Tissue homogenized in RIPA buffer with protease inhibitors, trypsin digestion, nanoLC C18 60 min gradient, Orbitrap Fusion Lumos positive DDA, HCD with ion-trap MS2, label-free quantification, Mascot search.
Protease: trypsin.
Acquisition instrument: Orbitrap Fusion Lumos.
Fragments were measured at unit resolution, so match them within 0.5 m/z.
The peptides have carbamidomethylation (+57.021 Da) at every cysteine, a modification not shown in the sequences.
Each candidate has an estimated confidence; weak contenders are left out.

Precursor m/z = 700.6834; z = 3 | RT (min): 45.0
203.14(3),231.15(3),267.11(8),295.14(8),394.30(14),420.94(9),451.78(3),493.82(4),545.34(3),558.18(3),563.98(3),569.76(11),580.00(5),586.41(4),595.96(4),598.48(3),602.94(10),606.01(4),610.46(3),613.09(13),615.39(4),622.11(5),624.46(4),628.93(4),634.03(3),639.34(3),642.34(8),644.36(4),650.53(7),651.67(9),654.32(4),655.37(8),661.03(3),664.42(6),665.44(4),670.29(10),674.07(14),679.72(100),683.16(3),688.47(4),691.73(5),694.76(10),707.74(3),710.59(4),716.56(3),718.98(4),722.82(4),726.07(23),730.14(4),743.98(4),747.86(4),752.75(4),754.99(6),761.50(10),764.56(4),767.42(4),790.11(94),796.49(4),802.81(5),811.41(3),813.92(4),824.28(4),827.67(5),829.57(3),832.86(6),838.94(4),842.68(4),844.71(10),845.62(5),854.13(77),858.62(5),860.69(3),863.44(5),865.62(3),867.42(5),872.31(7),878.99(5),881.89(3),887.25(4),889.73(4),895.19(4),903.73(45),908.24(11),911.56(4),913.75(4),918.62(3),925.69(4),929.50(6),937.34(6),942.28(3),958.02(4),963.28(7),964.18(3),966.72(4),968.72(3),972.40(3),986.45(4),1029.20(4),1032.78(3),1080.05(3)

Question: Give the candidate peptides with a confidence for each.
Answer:
1) M[Oxidation]FVKGAPEGVIDRCSYVR, confident, 99%

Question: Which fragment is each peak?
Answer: [(420.94, "y6^2+"), (613.09, "y10^2+"), (726.07, "y12^2+"), (761.50, "y13^2+"), (790.11, "y14^2+"), (854.13, "y15^2+"), (569.76, "y15^3+"), (903.73, "y16^2+"), (602.94, "y16^3+"), (295.14, "b2"), (394.30, "b3"), (650.53, "b6"), (267.11, "a2"), (694.76, "parent-H2O^3+")]

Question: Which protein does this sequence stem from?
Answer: Calcium-transporting ATPase (ATP2A1, A0ABM5GSL3), residues 512 to 529.

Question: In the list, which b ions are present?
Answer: b2, b3 and b6.